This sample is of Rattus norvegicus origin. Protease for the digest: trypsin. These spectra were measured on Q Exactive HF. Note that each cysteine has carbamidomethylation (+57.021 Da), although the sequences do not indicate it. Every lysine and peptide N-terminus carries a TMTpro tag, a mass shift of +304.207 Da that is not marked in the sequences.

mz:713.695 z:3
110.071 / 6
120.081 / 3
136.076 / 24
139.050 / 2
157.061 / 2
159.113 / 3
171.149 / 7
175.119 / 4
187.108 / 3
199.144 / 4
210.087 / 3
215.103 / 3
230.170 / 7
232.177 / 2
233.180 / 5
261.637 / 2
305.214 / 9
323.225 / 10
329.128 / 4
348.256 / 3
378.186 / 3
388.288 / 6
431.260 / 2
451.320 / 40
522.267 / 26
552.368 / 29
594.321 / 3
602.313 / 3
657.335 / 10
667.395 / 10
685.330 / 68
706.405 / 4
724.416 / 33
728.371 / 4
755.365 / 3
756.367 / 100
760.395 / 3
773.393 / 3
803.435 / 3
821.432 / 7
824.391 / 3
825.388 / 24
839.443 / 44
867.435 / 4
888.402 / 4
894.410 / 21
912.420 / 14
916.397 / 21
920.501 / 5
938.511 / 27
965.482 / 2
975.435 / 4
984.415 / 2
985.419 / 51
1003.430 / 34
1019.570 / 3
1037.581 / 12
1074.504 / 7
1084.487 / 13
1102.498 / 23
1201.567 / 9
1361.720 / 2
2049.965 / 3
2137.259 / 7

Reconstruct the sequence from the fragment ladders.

With a charge of 3+, the precursor at m/z 713.695 amounts to 2138.063 Da as a neutral molecule.

y-ion ladder, read starting at the C-terminus, from H2O plus a proton (19.018):
y1 451.320: +432.302 = K(+304.21)
y2 552.368: +101.048 = T
y3 667.395: +115.027 = D
y4 724.416: +57.021 = G
y5 839.443: +115.027 = D
y6 938.511: +99.068 = V
y7 1037.581: +99.070 = V
Subtracting the last y ion from MH+: 1101.49 = residues left unassigned

In the b series, reading runs from the N-terminus and begins at a proton (1.007):
b2 522.267: +521.260 = maybe C(+57.02) + G, after taking off the terminal +304.21; order not shown
b3 685.330: +163.063 = Y
b4 756.367: +71.037 = A
b5 916.397: +160.030 = C(+57.02)
b6 1003.430: +87.033 = S
b7 1102.498: +99.068 = V
b8 1201.567: +99.069 = V

What the steps support is <gap 521.260>YACSVVVDGDTK; they leave the rest open.

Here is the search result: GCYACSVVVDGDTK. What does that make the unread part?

(tmtpro)-GC(cam) weighs 521.259, for the gap of 521.260.
Total: 2138.063 Da calculated, 2138.063 Da from the precursor.

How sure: secure, 99%
Ions assigned: b4 756.367, b3 685.330, b6-H2O 985.419, y5 839.443, y1 451.320, b6 1003.430, y4 724.416, y2 552.368, y6 938.511, b2 522.267, imm Y 136.076, b7 1102.498, b5 916.397, b7-H2O 1084.487, y7 1037.581, a3 657.335, y3 667.395, b8 1201.567, tag ion 305.214, int(VV-CO) 171.149, y5-H2O 821.432, a7 1074.504, y6-H2O 920.501, int(VV) 199.144, a4 728.371, a6 975.435, y4-H2O 706.405, a5 888.402, int(SV) 187.108, int(SV-CO) 159.113, y7-H2O 1019.570, int(VD) 215.103